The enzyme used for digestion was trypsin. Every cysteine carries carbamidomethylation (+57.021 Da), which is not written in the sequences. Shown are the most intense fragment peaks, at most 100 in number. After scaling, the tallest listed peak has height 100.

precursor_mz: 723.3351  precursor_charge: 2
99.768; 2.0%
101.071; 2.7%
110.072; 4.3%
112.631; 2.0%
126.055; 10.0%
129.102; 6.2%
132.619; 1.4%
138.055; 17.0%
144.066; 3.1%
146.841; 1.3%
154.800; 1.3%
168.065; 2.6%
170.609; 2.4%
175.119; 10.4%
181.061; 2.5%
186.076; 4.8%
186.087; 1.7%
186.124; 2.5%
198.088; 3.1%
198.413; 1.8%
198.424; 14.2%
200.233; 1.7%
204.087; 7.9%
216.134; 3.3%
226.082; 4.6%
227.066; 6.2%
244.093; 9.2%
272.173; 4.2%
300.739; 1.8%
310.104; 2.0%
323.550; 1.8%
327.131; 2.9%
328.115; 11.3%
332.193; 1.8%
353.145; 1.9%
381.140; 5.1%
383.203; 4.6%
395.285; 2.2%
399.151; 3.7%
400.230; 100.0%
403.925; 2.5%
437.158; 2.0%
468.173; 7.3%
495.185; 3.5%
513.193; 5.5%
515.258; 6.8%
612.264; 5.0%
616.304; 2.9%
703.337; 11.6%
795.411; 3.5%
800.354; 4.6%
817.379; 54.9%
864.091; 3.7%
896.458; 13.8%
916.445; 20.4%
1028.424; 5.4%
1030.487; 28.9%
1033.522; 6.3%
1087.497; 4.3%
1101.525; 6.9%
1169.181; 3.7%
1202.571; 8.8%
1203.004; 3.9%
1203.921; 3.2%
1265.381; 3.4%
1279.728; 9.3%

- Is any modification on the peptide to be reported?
  No modification to report.

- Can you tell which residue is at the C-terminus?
  Arginine (R)

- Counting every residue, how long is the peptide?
  13 amino acid residues.

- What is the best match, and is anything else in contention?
  QDTANVNSTDPQR
Estimated confidence: 99%

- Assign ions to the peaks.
  175.119 is y1, 400.230 is y3, 515.258 is y4, 616.304 is y5, 703.337 is y6, 817.379 is y7, 916.445 is y8, 1030.487 is y9, 1101.525 is y10, 1202.571 is y11, 244.093 is b2, 383.203 is y3-NH3, 800.354 is y7-NH3, 226.082 is b2-H2O, 227.066 is b2-NH3, 327.131 is b3-H2O, 328.115 is b3-NH3, 399.151 is b4-NH3, 513.193 is b5-NH3, 612.264 is b6-NH3, 1028.424 is b10-H2O, 101.071 is a1, 186.087 is int(AN)